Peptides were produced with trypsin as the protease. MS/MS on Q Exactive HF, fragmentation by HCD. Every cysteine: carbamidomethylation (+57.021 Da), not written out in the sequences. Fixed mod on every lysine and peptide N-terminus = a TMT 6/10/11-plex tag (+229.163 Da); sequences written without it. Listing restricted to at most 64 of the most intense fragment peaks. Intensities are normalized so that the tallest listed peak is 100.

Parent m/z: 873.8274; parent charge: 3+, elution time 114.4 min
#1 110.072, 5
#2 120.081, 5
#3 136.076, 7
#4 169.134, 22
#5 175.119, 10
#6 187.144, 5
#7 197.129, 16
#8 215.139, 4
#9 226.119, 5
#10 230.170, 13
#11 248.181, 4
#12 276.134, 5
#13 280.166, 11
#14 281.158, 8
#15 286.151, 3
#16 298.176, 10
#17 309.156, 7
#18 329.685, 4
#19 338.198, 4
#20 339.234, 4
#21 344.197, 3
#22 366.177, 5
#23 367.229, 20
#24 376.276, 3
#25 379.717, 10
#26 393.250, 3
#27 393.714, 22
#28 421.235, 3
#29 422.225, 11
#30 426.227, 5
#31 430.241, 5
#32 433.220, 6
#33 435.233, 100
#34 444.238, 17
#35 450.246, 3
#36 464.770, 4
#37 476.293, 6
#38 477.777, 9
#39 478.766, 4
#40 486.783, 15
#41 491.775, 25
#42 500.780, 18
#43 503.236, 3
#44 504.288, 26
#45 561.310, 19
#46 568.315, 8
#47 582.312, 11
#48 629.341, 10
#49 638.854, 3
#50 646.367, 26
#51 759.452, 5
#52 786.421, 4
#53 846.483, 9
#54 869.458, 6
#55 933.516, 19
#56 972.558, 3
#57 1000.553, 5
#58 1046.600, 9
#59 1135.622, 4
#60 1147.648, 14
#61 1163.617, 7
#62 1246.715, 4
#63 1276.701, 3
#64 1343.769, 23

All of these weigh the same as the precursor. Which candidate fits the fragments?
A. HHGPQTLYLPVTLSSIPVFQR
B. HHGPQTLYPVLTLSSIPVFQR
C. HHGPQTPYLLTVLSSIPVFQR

A fits best.

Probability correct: 0.99
Annotated peaks: 110.07 H immonium, 120.08 F immonium, 136.08 Y immonium, 169.13 internal PV-CO, 175.12 y1, 187.14 internal TL-CO, 197.13 internal PV, 215.14 internal TL, 226.12 internal PQ, 230.17 intact tag, 276.13 internal FQ, 280.17 internal PVT-H2O, 281.16 b3++, 286.15 y2-NH3, 298.18 internal PVT, 329.69 b4++, 339.23 a1, 344.20 internal PVF, 367.23 b1, 393.71 b5++, 433.22 y3-NH3, 435.23 b6-H2O++, 444.24 b6++, 450.25 y3, 476.29 a2, 491.78 b7-H2O++, 500.78 b7++, 504.29 b2, 561.31 b3, 582.31 b8++, 629.34 y5-NH3, 638.85 b9++, 646.37 y5, 759.45 y6, 786.42 b5, 846.48 y7, 869.46 b6-H2O, 933.52 y8, 972.56 y17-H2O++, 1000.55 b7, 1046.60 y9, 1135.62 a8, 1147.65 y10, 1163.62 b8, 1246.72 y11, 1276.70 b9, 1343.77 y12